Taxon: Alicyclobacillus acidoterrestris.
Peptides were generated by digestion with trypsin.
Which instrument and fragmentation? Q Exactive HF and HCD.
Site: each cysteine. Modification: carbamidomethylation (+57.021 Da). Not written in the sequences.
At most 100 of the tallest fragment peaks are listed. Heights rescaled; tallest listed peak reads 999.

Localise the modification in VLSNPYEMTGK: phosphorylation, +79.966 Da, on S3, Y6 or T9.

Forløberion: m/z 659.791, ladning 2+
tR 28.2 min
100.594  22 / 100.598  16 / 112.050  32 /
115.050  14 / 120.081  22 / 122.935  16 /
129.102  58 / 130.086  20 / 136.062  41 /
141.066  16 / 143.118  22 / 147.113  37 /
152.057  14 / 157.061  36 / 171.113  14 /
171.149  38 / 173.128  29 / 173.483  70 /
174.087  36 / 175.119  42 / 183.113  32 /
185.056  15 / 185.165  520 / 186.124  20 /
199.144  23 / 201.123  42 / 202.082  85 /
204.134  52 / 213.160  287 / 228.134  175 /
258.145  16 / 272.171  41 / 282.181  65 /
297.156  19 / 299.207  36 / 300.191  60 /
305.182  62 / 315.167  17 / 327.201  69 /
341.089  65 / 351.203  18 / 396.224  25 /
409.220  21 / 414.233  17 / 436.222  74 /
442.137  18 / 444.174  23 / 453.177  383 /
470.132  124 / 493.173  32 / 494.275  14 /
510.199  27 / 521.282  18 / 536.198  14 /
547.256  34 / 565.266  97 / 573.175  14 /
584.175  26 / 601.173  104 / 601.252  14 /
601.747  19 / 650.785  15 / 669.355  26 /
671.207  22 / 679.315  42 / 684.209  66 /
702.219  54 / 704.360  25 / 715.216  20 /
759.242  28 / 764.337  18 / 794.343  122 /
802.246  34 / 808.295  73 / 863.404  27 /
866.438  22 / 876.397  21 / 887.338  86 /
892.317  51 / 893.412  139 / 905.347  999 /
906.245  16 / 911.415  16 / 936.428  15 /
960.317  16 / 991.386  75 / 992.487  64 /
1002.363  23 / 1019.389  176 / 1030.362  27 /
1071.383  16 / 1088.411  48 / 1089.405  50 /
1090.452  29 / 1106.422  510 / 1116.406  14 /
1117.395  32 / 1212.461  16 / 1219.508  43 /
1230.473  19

VLSNPY[Phospho]EMTGK, with Y6 as the site. The fragment evidence, y7(2+) at 453.177, y7 at 905.347 and y8 at 1019.389, agrees with Y6 but not with S3. The ion evidence from y3 at 305.182, y4 at 436.222 and y5 at 565.266 matches a modified Y6 and not a modification on T9.

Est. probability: 99%
Peak assignments: 129.102 [y1-H2O], 130.086 [y1-NH3], 147.113 [y1], 173.128 [internal-LS-CO], 174.087 [internal-SN-CO], 183.113 [internal-LS-H2O], 185.165 [a2], 186.124 [y2-H2O], 201.123 [internal-LS], 202.082 [internal-SN], 204.134 [y2], 213.160 [b2], 282.181 [b3-H2O], 297.156 [internal-LSN-H2O], 300.191 [b3], 305.182 [y3], 315.167 [internal-LSN], 341.089 [internal-PY[Phospho]], 396.224 [b4-H2O], 414.233 [b4], 436.222 [y4], 444.174 [y7-H2O(2+)], 453.177 [y7(2+)], 470.132 [internal-PY[Phospho]E], 510.199 [y8(2+)], 547.256 [y5-H2O], 565.266 [y5], 584.175 [internal-NPY[Phospho]E], 601.173 [internal-PY[Phospho]EM], 601.252 [y10-H2O(2+)], 601.747 [y10-NH3(2+)], 650.785 [p-H2O(2+)], 702.219 [internal-PY[Phospho]EMT], 759.242 [internal-PY[Phospho]EMTG], 808.295 [y6], 887.338 [y7-H2O], 905.347 [y7], 1002.363 [y8-NH3], 1019.389 [y8], 1088.411 [y9-H2O], 1089.405 [y9-NH3], 1106.422 [y9], 1219.508 [y10]